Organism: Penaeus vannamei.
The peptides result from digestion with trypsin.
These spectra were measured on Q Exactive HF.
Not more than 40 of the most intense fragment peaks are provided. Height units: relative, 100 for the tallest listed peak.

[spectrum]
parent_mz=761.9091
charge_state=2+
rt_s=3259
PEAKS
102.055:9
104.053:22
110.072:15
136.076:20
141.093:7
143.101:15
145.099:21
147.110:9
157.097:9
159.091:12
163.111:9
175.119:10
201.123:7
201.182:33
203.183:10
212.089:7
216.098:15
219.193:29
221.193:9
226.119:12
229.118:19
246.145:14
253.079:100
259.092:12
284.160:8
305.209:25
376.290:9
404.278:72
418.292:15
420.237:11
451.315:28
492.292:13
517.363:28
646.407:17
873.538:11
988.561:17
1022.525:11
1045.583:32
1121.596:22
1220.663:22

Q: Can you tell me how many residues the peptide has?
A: 11 amino acid residues.

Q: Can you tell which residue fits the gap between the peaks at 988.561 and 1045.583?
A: The separation is 57.022, consistent with glycine (G) at residue mass 57.021.

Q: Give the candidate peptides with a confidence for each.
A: (+304.21)-VIENLDGMTNL (confidence 99%)

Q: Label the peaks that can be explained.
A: 404.278 (b1); 1045.583 (b7); 517.363 (b2); 104.053 (immonium M); 229.118 (y2-NH3); 988.561 (b6); 646.407 (b3); 246.145 (y2); 873.538 (b5); 102.055 (immonium E); 376.290 (a1)

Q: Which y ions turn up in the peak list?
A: y2.